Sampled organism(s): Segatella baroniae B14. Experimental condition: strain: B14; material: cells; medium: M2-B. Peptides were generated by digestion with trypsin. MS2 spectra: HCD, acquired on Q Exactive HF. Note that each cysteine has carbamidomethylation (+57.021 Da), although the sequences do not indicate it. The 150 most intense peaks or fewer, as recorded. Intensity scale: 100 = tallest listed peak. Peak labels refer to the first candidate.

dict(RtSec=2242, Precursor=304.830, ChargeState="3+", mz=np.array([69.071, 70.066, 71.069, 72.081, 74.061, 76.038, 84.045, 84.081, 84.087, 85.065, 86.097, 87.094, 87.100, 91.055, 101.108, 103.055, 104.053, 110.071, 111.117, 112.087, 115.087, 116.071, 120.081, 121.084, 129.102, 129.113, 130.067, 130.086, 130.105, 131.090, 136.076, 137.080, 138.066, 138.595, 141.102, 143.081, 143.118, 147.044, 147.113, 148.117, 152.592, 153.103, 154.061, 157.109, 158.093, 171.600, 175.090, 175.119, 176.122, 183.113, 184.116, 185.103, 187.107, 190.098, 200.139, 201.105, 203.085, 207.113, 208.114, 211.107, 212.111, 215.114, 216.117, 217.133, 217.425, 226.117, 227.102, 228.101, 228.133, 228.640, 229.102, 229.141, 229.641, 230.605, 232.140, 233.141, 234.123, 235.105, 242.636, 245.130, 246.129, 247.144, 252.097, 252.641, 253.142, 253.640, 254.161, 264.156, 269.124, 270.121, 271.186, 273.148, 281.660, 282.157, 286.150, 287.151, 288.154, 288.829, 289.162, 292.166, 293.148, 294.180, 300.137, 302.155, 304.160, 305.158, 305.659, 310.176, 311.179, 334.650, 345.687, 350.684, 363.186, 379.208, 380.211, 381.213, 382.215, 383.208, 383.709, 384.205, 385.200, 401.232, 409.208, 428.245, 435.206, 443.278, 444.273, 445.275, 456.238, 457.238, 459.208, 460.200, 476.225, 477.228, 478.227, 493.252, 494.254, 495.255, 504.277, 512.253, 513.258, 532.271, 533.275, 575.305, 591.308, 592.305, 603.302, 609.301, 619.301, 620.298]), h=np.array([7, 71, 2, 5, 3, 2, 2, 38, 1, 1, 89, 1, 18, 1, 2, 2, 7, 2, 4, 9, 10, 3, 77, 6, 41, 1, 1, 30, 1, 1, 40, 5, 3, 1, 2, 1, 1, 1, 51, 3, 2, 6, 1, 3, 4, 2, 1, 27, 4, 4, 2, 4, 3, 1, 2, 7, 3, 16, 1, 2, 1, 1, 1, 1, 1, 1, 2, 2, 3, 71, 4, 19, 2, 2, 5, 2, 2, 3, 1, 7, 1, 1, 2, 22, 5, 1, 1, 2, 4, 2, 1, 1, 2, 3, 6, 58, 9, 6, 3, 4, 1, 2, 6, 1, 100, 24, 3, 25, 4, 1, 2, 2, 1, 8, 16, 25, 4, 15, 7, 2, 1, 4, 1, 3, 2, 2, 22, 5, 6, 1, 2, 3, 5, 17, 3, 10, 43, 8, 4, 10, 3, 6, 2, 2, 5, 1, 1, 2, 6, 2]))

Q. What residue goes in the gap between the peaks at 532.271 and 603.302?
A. The residue mass of alanine (A) is 71.037, which matches the gap of 71.031.

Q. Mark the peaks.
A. 70.066 imm. P, 71.069 imm. P M+1, 74.061 y1^2, 84.081 imm. K-NH3, 101.108 imm. K, 104.053 imm. M, 112.087 imm. R-NH3, 120.081 imm. F, 121.084 imm. F M+1, 129.102 y1-H2O, 129.113 imm. R, 130.086 y1-NH3, 131.090 y1-NH3 M+1, 136.076 imm. Y, 137.080 imm. Y M+1, 147.113 y1, 148.117 y1 M+1, 152.592 b2^2, 175.090 internal MA-CO, 201.105 internal PM-CO, 203.085 internal MA, 229.102 internal PM, 254.161 internal RP, 287.151 b2-NH3, 288.154 b2-NH3 M+1, 292.166 y2-H2O, 293.148 y2-NH3, 300.137 internal PMA, 302.155 b5^2, 310.176 y2, 311.179 y2 M+1, 381.213 y3, 382.215 y3 M+1, 383.208 y6^2, 383.709 y6^2 M+1, 384.205 b3-NH3, 385.200 internal RPM, 401.232 b3, 456.238 internal RPMA, 457.238 internal RPMA M+1, 504.277 a4, 512.253 y4, 513.258 y4 M+1, 532.271 b4, 533.275 b4 M+1, 603.302 b5, 609.301 y5

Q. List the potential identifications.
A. FRPMAYK
Match confidence: almost certain, 99%

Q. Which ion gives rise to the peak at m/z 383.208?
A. The identity of the m/z 383.208 peak is y6^2: the last 6 residues (RPMAYK), charge 2+.

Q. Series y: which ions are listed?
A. y1, y2, y3, y4, y5 and y6.